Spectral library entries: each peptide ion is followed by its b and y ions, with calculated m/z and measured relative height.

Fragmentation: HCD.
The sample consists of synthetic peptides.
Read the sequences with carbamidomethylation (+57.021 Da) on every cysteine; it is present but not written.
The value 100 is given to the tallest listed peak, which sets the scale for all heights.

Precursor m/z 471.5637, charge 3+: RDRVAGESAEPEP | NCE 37
pico 116.071 intens. 93.6 (y1)
pico 214.622 intens. 1.6 (b3++)
pico 245.113 intens. 53.5 (y2)
pico 272.135 intens. 6.8 (b2)
pico 299.675 intens. 0.9 (b5++)
pico 328.185 intens. 1.3 (b6++)
pico 342.166 intens. 1.9 (y3)
pico 392.707 intens. 12.7 (b7++)
pico 436.223 intens. 19.4 (b8++)
pico 471.741 intens. 29.3 (b9++)
pico 536.263 intens. 100.0 (b10++)
pico 584.789 intens. 23.1 (b11++)
pico 649.310 intens. 14.6 (b12++)
pico 655.363 intens. 0.5 (b6)
pico 784.406 intens. 0.8 (b7)
pico 871.438 intens. 1.1 (b8)
pico 942.475 intens. 2.3 (b9)
pico 1071.518 intens. 2.3 (b10)

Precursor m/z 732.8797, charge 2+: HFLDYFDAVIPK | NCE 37
pico 147.113 intens. 22.9 (y1)
pico 244.166 intens. 100.0 (y2)
pico 285.135 intens. 45.5 (b2)
pico 357.250 intens. 7.9 (y3)
pico 398.219 intens. 7.1 (b3)
pico 412.192 intens. 1.7 (b6++)
pico 456.318 intens. 0.8 (y4)
pico 469.706 intens. 1.1 (b7++)
pico 513.246 intens. 17.2 (b4)
pico 527.355 intens. 2.1 (y5)
pico 642.382 intens. 0.5 (y6)
pico 676.309 intens. 18.7 (b5)
pico 823.377 intens. 7.1 (b6)
pico 938.404 intens. 24.7 (b7)
pico 1009.441 intens. 30.2 (b8)
pico 1108.510 intens. 12.4 (b9)
pico 1180.625 intens. 1.1 (y10)
pico 1221.594 intens. 0.9 (b10)
pico 1327.693 intens. 0.6 (y11)

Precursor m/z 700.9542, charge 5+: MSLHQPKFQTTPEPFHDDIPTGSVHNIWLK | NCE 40
pico 147.113 intens. 100.0 (y1)
pico 219.080 intens. 32.8 (b2)
pico 260.197 intens. 53.3 (y2)
pico 299.144 intens. 2.2 (b5++)
pico 332.164 intens. 5.0 (b3)
pico 347.671 intens. 5.3 (b6++)
pico 405.735 intens. 30.2 (y6++)
pico 411.718 intens. 4.9 (b7++)
pico 446.276 intens. 45.6 (y3)
pico 455.269 intens. 3.1 (y7++)
pico 466.240 intens. 40.7 (b12+++)
pico 469.223 intens. 53.5 (b4)
pico 485.252 intens. 8.1 (b8++)
pico 498.785 intens. 1.7 (y8++)
pico 527.296 intens. 11.4 (y9++)
pico 532.279 intens. 2.7 (y14+++)
pico 549.282 intens. 6.8 (b9++)
pico 559.360 intens. 12.1 (y4)
pico 577.819 intens. 7.4 (y10++)
pico 577.965 intens. 4.2 (y15+++)
pico 597.281 intens. 87.2 (b5)
pico 599.805 intens. 3.8 (b10++)
pico 626.346 intens. 13.4 (y11++)
pico 650.329 intens. 12.0 (b11++)
pico 659.339 intens. 3.9 (y17+++)
pico 673.403 intens. 25.9 (y5)
pico 694.334 intens. 18.5 (b6)
pico 712.998 intens. 9.4 (b18+++)
pico 810.462 intens. 27.6 (y6)
pico 909.531 intens. 5.2 (y7)
pico 996.562 intens. 4.3 (y8)
pico 1068.994 intens. 4.7 (b18++)
pico 1125.536 intens. 5.6 (b19++)
pico 1154.632 intens. 8.5 (y10)
pico 1251.684 intens. 21.9 (y11)

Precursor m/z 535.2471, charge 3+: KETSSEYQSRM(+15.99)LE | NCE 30
pico 148.060 intens. 42.5 (y1)
pico 258.145 intens. 2.7 (b2)
pico 261.145 intens. 8.3 (y2)
pico 326.160 intens. 1.7 (y5++)
pico 331.653 intens. 2.3 (b6++)
pico 359.193 intens. 3.8 (b3)
pico 390.189 intens. 8.4 (y6++)
pico 408.180 intens. 1.4 (y3)
pico 413.185 intens. 3.5 (b7++)
pico 446.225 intens. 6.2 (b4)
pico 471.721 intens. 6.9 (y7++)
pico 477.214 intens. 3.0 (b8++)
pico 533.257 intens. 12.1 (b5)
pico 564.281 intens. 10.3 (y4)
pico 598.781 intens. 13.8 (b10++)
pico 651.313 intens. 73.4 (y5)
pico 662.299 intens. 100.0 (b6)
pico 672.298 intens. 42.4 (b11++)
pico 728.840 intens. 27.8 (b12++)
pico 779.372 intens. 36.7 (y6)
pico 825.362 intens. 20.2 (b7)
pico 942.435 intens. 6.6 (y7)
pico 953.421 intens. 2.1 (b8)

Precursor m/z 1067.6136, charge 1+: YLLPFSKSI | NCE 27
pico 277.155 intens. 10.7 (b2)
pico 347.229 intens. 7.6 (y3)
pico 390.239 intens. 4.7 (b3)
pico 434.261 intens. 12.1 (y4)
pico 487.292 intens. 3.3 (b4)
pico 581.329 intens. 2.0 (y5)
pico 634.360 intens. 3.5 (b5)
pico 678.382 intens. 100.0 (y6)
pico 721.392 intens. 7.2 (b6)
pico 791.466 intens. 19.4 (y7)
pico 849.487 intens. 7.6 (b7)
pico 904.550 intens. 1.1 (y8)
pico 936.519 intens. 15.9 (b8)

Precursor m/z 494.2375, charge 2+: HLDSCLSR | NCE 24
pico 175.119 intens. 4.1 (y1)
pico 251.150 intens. 63.2 (b2)
pico 262.151 intens. 1.4 (y2)
pico 366.177 intens. 8.4 (b3)
pico 375.235 intens. 1.0 (y3)
pico 407.182 intens. 0.6 (b7++)
pico 425.708 intens. 1.2 (y7++)
pico 453.209 intens. 1.1 (b4)
pico 535.266 intens. 2.4 (y4)
pico 613.240 intens. 1.3 (b5)
pico 622.298 intens. 16.9 (y5)
pico 726.324 intens. 2.4 (b6)
pico 737.325 intens. 100.0 (y6)
pico 813.356 intens. 2.2 (b7)
pico 850.409 intens. 47.6 (y7)

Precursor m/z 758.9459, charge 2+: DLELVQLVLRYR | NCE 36
pico 175.119 intens. 29.6 (y1)
pico 229.118 intens. 60.7 (b2)
pico 338.182 intens. 11.6 (y2)
pico 358.161 intens. 100.0 (b3)
pico 410.264 intens. 3.0 (y6++)
pico 471.245 intens. 34.9 (b4)
pico 474.293 intens. 9.2 (y7++)
pico 494.283 intens. 4.8 (y3)
pico 523.827 intens. 10.9 (y8++)
pico 570.313 intens. 12.4 (b5)
pico 580.369 intens. 43.7 (y9++)
pico 607.367 intens. 6.9 (y4)
pico 644.890 intens. 15.6 (y10++)
pico 698.372 intens. 4.5 (b6)
pico 701.432 intens. 98.2 (y11++)
pico 706.436 intens. 11.8 (y5)
pico 811.456 intens. 4.8 (b7)
pico 819.520 intens. 14.1 (y6)
pico 947.578 intens. 24.3 (y7)
pico 1046.647 intens. 17.2 (y8)
pico 1159.731 intens. 5.7 (y9)
pico 1179.710 intens. 7.5 (b10)
pico 1288.774 intens. 3.4 (y10)
pico 1342.773 intens. 3.1 (b11)

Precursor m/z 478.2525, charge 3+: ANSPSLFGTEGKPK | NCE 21
pico 147.113 intens. 0.4 (y1)
pico 186.087 intens. 39.8 (b2)
pico 215.145 intens. 0.7 (y4++)
pico 244.166 intens. 4.3 (y2)
pico 273.119 intens. 13.5 (b3)
pico 279.666 intens. 0.8 (y5++)
pico 330.190 intens. 3.5 (y6++)
pico 358.701 intens. 5.2 (y7++)
pico 370.172 intens. 0.3 (b4)
pico 372.261 intens. 0.4 (y3)
pico 429.282 intens. 5.8 (y4)
pico 432.235 intens. 7.5 (y8++)
pico 457.204 intens. 0.3 (b5)
pico 488.777 intens. 2.5 (y9++)
pico 532.293 intens. 13.9 (y10++)
pico 558.325 intens. 4.1 (y5)
pico 570.288 intens. 1.4 (b6)
pico 580.819 intens. 68.0 (y11++)
pico 624.335 intens. 100.0 (y12++)
pico 643.822 intens. 0.2 (b13++)
pico 659.372 intens. 1.8 (y6)
pico 681.357 intens. 16.7 (y13++)
pico 716.394 intens. 5.6 (y7)
pico 774.378 intens. 0.2 (b8)
pico 863.462 intens. 2.8 (y8)
pico 875.426 intens. 0.1 (b9)
pico 976.546 intens. 0.6 (y9)
pico 1063.578 intens. 0.6 (y10)
pico 1160.631 intens. 0.2 (y11)

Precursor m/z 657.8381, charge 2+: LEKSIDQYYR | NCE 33
pico 175.119 intens. 13.5 (y1)
pico 243.134 intens. 12.6 (b2)
pico 338.182 intens. 5.1 (y2)
pico 371.229 intens. 3.2 (b3)
pico 458.261 intens. 7.6 (b4)
pico 501.246 intens. 7.0 (y3)
pico 536.775 intens. 53.0 (y8++)
pico 601.296 intens. 10.2 (y9++)
pico 629.304 intens. 32.2 (y4)
pico 744.331 intens. 30.6 (y5)
pico 857.415 intens. 31.9 (y6)
pico 944.447 intens. 100.0 (y7)
pico 1072.542 intens. 30.1 (y8)
pico 1201.585 intens. 4.3 (y9)

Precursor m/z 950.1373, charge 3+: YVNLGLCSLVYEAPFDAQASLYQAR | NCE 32
pico 175.119 intens. 28.5 (y1)
pico 246.156 intens. 14.3 (y2)
pico 263.139 intens. 19.6 (b2)
pico 374.215 intens. 19.2 (y3)
pico 377.182 intens. 28.7 (b3)
pico 490.266 intens. 9.0 (b4)
pico 537.278 intens. 46.5 (y4)
pico 547.287 intens. 5.6 (b5)
pico 650.362 intens. 24.8 (y5)
pico 660.372 intens. 6.1 (b6)
pico 683.841 intens. 44.0 (y12++)
pico 719.360 intens. 11.3 (y13++)
pico 737.394 intens. 74.0 (y6)
pico 808.431 intens. 86.9 (y7)
pico 820.402 intens. 10.6 (b7)
pico 865.413 intens. 6.8 (y15++)
pico 936.490 intens. 56.3 (y8)
pico 1007.527 intens. 47.3 (y9)
pico 1020.518 intens. 19.2 (b9)
pico 1119.587 intens. 23.0 (b10)
pico 1122.554 intens. 39.0 (y10)
pico 1269.622 intens. 19.4 (y11)
pico 1282.650 intens. 7.3 (b11)
pico 1366.675 intens. 100.0 (y12)
pico 1437.712 intens. 14.1 (y13)
pico 1566.755 intens. 5.5 (y14)
pico 1729.818 intens. 6.7 (y15)

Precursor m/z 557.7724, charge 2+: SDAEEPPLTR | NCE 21
pico 175.119 intens. 1.2 (y1)
pico 203.066 intens. 10.3 (b2)
pico 274.103 intens. 14.1 (b3)
pico 276.167 intens. 2.2 (y2)
pico 292.182 intens. 4.6 (y5++)
pico 356.703 intens. 1.6 (y6++)
pico 389.251 intens. 0.4 (y3)
pico 403.146 intens. 18.1 (b4)
pico 421.224 intens. 1.5 (y7++)
pico 456.743 intens. 11.7 (y8++)
pico 486.303 intens. 3.7 (y4)
pico 514.256 intens. 1.0 (y9++)
pico 532.189 intens. 34.1 (b5)
pico 583.356 intens. 100.0 (y5)
pico 629.241 intens. 1.2 (b6)
pico 712.399 intens. 28.8 (y6)
pico 726.294 intens. 0.2 (b7)
pico 839.378 intens. 1.0 (b8)
pico 841.441 intens. 12.9 (y7)
pico 912.479 intens. 7.3 (y8)
pico 940.426 intens. 0.6 (b9)
pico 1027.505 intens. 0.2 (y9)

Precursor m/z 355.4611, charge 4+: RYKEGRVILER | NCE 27
pico 175.119 intens. 12.2 (y1)
pico 209.126 intens. 1.5 (y3++)
pico 224.637 intens. 1.6 (b3++)
pico 264.149 intens. 1.8 (b6+++)
pico 265.668 intens. 0.2 (y4++)
pico 289.158 intens. 8.4 (b4++)
pico 297.172 intens. 1.5 (b7+++)
pico 304.162 intens. 17.1 (y2)
pico 320.172 intens. 31.4 (b2)
pico 324.526 intens. 0.2 (y8+++)
pico 334.866 intens. 2.7 (b8+++)
pico 367.224 intens. 1.5 (y9+++)
pico 372.561 intens. 0.7 (b9+++)
pico 393.253 intens. 1.0 (y6++)
pico 395.720 intens. 5.8 (b6++)
pico 415.575 intens. 0.9 (b10+++)
pico 417.246 intens. 26.6 (y3)
pico 421.764 intens. 65.4 (y7++)
pico 445.254 intens. 5.0 (b7++)
pico 448.267 intens. 12.7 (b3)
pico 486.285 intens. 100.0 (y8++)
pico 501.796 intens. 9.8 (b8++)
pico 530.330 intens. 5.7 (y4)
pico 550.333 intens. 4.2 (y9++)
pico 558.338 intens. 1.7 (b9++)
pico 577.309 intens. 0.3 (b4)
pico 622.859 intens. 0.3 (b10++)
pico 629.398 intens. 3.9 (y5)
pico 631.864 intens. 2.0 (y10++)

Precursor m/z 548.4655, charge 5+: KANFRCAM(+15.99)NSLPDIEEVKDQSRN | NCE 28
pico 133.061 intens. 6.7 (y1)
pico 370.504 intens. 2.5 (b9+++)
pico 374.191 intens. 2.9 (y6++)
pico 376.194 intens. 3.5 (y3)
pico 399.515 intens. 21.8 (b10+++)
pico 423.725 intens. 4.5 (y7++)
pico 424.713 intens. 3.5 (b7++)
pico 477.235 intens. 31.7 (y12+++)
pico 498.231 intens. 9.0 (b8++)
pico 504.252 intens. 5.8 (y4)
pico 552.768 intens. 14.8 (y9++)
pico 555.253 intens. 17.0 (b9++)
pico 598.769 intens. 43.0 (b10++)
pico 609.310 intens. 16.1 (y10++)
pico 619.279 intens. 11.9 (y5)
pico 655.311 intens. 15.6 (b11++)
pico 666.823 intens. 14.2 (y11++)
pico 707.347 intens. 8.6 (b18+++)
pico 715.350 intens. 100.0 (y12++)
pico 747.374 intens. 15.4 (y6)
pico 846.443 intens. 2.9 (y7)
pico 975.485 intens. 3.1 (y8)

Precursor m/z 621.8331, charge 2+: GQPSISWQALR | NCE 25
pico 175.119 intens. 1.4 (y1)
pico 186.087 intens. 15.6 (b2)
pico 283.140 intens. 0.4 (b3)
pico 288.203 intens. 0.7 (y2)
pico 359.240 intens. 1.3 (y3)
pico 370.172 intens. 0.6 (b4)
pico 437.251 intens. 0.2 (y7++)
pico 483.256 intens. 1.2 (b5)
pico 487.299 intens. 1.6 (y4)
pico 529.293 intens. 100.0 (y9++)
pico 570.288 intens. 0.6 (b6)
pico 673.378 intens. 3.3 (y5)
pico 756.367 intens. 0.2 (b7)
pico 760.410 intens. 11.9 (y6)
pico 873.494 intens. 4.3 (y7)
pico 960.526 intens. 3.5 (y8)
pico 1057.579 intens. 35.7 (y9)